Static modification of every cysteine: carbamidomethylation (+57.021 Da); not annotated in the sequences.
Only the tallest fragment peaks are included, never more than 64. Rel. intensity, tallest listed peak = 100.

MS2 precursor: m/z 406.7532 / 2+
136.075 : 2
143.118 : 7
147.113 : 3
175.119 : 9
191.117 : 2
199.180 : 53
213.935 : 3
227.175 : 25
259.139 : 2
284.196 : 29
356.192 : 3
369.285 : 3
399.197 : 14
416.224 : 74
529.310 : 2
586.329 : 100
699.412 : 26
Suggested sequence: ILGLPGSR
Conf.: secure
Modifications: none
Elemental formula: C36H65N11O10
Protein match: Collagen alpha-2(I) chain (COL1A2, P08123)
Protein positions: 872-879
Protein's organism: Homo sapiens
Specificity: one end was not made by the enzyme
Stretches of unproven order: P5-S7
Annotation:
y6	586.329
y4	416.224
a2	199.180
b3	284.196
y7	699.412
b2	227.175
y4-NH3	399.197
y1	175.119
y5	529.310

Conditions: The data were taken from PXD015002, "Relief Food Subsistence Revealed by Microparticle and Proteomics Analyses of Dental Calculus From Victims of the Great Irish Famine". Source species: Homo sapiens. Sample details: material: dental calculus (archaeological). Proteolytic enzyme: trypsin. Spectra were acquired on Q Exactive.